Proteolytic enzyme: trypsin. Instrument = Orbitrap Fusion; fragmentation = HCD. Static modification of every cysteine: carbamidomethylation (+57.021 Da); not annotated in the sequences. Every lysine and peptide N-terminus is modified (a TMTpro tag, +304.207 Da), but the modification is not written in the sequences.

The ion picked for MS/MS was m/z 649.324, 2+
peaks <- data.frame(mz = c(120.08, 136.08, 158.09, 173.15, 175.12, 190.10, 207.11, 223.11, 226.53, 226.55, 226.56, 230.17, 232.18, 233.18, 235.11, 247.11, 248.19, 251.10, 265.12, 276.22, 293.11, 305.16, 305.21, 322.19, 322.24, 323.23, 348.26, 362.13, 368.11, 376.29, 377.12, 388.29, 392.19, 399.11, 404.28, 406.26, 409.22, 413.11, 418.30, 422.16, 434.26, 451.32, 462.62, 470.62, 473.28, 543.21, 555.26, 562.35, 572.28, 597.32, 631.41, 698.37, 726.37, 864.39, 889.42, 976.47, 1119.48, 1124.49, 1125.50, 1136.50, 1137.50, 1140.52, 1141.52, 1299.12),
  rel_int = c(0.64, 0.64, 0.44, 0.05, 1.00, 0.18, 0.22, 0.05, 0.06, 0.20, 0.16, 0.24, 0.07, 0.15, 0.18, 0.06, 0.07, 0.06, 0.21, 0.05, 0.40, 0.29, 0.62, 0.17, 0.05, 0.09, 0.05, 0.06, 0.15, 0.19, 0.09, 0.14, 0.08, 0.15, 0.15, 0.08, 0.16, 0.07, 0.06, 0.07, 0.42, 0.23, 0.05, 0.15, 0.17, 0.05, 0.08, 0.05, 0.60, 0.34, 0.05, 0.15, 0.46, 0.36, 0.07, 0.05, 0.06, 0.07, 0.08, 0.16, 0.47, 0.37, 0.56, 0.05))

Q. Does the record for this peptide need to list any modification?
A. No, none.

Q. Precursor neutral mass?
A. It is 1296.633 Da, since (m/z − 1.00728) × 2 gives that value.

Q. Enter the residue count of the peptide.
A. A total of 7 residues.

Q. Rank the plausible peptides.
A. EYEYSFR
ID confidence: almost certain

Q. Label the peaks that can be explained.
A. [(120.08, "Imm-F"), (136.08, "Imm-Y"), (158.09, "y1-NH3"), (175.12, "y1"), (207.11, "int. SF-CO"), (223.11, "int. YS-CO"), (235.11, "int. SF"), (251.10, "int. YS"), (265.12, "int. YE-CO"), (293.11, "int. YE"), (305.16, "y2-NH3"), (305.21, "cleaved tag"), (322.19, "y2"), (392.19, "y3-NH3"), (406.26, "a1"), (409.22, "y3"), (434.26, "b1"), (543.21, "int. YEYS"), (555.26, "y4-NH3"), (572.28, "y4"), (597.32, "b2"), (698.37, "a3"), (726.37, "b3"), (864.39, "y6"), (889.42, "b4"), (976.47, "b5")]

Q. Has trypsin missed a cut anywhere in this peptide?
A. None were missed.